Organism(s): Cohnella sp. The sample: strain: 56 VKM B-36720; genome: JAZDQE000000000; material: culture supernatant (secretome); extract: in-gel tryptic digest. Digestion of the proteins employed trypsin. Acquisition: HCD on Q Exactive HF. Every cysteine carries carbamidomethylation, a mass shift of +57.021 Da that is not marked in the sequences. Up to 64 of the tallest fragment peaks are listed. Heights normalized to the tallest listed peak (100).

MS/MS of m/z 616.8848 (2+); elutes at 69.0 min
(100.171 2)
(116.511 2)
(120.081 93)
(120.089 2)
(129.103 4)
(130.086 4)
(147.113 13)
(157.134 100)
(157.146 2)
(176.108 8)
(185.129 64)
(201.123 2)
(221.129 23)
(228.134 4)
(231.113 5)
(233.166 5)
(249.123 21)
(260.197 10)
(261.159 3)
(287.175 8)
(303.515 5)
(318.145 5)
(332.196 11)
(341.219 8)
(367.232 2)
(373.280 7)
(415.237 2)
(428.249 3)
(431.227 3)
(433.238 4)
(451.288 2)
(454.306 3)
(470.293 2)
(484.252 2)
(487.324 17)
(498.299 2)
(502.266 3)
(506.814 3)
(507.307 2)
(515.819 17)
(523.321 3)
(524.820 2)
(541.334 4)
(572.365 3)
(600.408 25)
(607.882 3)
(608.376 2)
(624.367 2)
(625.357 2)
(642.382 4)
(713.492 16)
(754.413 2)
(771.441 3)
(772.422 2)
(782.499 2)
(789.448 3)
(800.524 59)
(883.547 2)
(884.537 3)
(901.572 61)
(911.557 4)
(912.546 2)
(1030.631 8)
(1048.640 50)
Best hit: AIFTSILNLLK
ID confidence: 99%
PTMs: none
Error: +0.8 ppm
Matched intensity: 89%
Source protein: Tail fiber protein (KB449_26400, A0ABT6TNS8)
Residues: 2-12
Order taken from the database: A1-I2
Annotated peaks:
120.081: immonium F
129.103: y1-H2O
130.086: y1-NH3
147.113: y1
157.134: a2
185.129: b2
201.123: internal-SI
221.129: internal-FT-CO
228.134: internal-LN
231.113: internal-FT-H2O
233.166: internal-IF-CO
249.123: internal-FT
260.197: y2
261.159: internal-IF
332.196: b3
341.219: internal-ILN
373.280: y3
415.237: b4-H2O
428.249: internal-SILN
451.288: y8++
454.306: internal-ILNL
470.293: y4-NH3
487.324: y4
502.266: b5-H2O
515.819: y9-H2O++
524.820: y9++
572.365: y10-H2O++
600.408: y5
607.882: p-H2O++
608.376: p-NH3++
713.492: y6
800.524: y7
884.537: y8-NH3
901.572: y8
1030.631: y9-H2O
1048.640: y9